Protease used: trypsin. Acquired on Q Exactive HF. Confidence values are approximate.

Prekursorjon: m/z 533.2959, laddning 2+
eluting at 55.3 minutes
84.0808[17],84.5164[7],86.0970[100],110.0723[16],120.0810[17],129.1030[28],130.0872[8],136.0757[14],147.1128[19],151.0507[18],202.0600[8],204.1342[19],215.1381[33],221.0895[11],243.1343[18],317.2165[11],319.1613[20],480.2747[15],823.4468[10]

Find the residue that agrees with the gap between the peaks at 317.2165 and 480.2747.
The spacing of 163.0582 matches tyrosine (Y), whose residue mass is 163.0633.

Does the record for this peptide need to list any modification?
No reportable modification.

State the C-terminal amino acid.
Lysine [K].

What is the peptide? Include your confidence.
IEETLYGLK [secure, 99%]

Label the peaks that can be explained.
147.11 (y1), 317.22 (y3), 480.27 (y4), 823.45 (y7), 243.13 (b2), 129.10 (y1-18), 130.09 (y1-17), 215.14 (a2), 221.09 (internal-YG), 84.08 (imm. K-17), 86.10 (imm. L/I), 136.08 (imm. Y)

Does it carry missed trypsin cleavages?
No missed sites.

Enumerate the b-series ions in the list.
b2.

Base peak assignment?
For m/z 86.0970, the assignment is imm. L/I: the immonium ion of leucine or isoleucine.